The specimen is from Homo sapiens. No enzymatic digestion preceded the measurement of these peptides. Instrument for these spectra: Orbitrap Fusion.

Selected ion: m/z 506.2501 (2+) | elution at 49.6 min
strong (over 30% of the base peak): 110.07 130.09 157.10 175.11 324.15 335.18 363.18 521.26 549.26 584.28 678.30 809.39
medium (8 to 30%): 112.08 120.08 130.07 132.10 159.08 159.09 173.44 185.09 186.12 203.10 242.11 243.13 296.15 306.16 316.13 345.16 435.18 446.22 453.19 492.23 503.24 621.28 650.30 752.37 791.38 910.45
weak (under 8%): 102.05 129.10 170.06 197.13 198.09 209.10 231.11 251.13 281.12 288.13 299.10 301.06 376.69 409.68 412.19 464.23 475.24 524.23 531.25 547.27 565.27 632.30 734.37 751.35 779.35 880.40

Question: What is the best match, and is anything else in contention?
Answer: TTGPAHWEL
Confidence in the match: secure
Other candidates: none found

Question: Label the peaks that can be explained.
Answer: 132.10: y(1); 584.28: y(4); 752.37: y(6); 376.69: y(6)++; 809.39: y(7); 910.45: y(8); 203.10: b(2); 565.27: b(6); 751.35: b(7); 880.40: b(8); 243.13: y(2)-H2O; 734.37: y(6)-H2O; 791.38: y(7)-H2O; 185.09: b(2)-H2O; 242.11: b(3)-H2O; 547.27: b(6)-H2O; 175.11: a(2); 306.16: PAH internal; 363.18: GPAH internal; 435.18: HWE-H2O internal; 453.19: HWE internal; 492.23: PAHW internal; 524.23: AHWE internal; 621.28: PAHWE internal; 102.05: E immonium; 110.07: H immonium; 159.09: W immonium